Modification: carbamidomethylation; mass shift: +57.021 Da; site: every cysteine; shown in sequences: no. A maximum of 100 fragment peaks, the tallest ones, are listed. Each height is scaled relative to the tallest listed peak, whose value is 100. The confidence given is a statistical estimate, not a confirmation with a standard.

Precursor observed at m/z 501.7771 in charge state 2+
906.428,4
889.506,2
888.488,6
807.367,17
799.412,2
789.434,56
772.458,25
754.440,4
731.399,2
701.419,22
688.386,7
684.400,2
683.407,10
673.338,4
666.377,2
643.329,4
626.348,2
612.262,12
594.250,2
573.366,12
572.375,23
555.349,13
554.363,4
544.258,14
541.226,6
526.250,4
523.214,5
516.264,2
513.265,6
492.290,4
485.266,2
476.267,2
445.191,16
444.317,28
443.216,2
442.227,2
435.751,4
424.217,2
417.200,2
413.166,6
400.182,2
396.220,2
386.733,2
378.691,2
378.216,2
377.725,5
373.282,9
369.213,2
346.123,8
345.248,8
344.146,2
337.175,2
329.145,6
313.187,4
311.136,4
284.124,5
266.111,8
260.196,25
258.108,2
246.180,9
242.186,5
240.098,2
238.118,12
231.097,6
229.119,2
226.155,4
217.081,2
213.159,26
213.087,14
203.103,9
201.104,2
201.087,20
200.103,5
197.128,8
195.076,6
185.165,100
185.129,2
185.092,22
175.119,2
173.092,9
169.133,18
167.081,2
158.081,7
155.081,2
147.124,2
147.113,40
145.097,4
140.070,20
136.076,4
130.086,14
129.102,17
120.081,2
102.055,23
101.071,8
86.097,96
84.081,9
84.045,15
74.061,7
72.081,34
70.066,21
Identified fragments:
147.113: y1
260.196: y2
373.282: y3
444.317: y4
572.375: y5
701.419: y6
772.458: y7
386.733: y7++
231.097: b2
129.102: y1-H2O
130.086: y1-NH3
242.186: y2-H2O
555.349: y5-NH3
683.407: y6-H2O
754.440: y7-H2O
377.725: y7-H2O++
378.216: y7-NH3++
213.087: b2-H2O
284.124: b3-H2O
413.166: b4-H2O
541.226: b5-H2O
612.262: b6-H2O
102.055: a1
203.103: a2
311.136: internal AEQ-H2O
313.187: internal QAL
329.145: internal AEQ
400.182: internal AEQA
442.227: internal EQAL
74.061: T immonium
84.045: E-H2O immonium
84.081: K-NH3 immonium
86.097: L/I immonium
101.071: Q immonium
Candidate: ETAEQALLK, confident, 99%
Molecular formula: C43H75N11O16 | Cleavages seen: 7 of 8 | Protein: RRM domain-containing protein (NEZAVI_LOCUS13566, A0A9P0HPG4) | Position in protein: 163-171

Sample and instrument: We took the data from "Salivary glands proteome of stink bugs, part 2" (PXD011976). The sample was prepared from Nezara viridula. Sample details: material: salivary glands; sex and stage: mature female; extract: soluble protein extract, trypsin digest. Peptides were produced with trypsin as the protease. The measurements were made on Q Exactive Plus.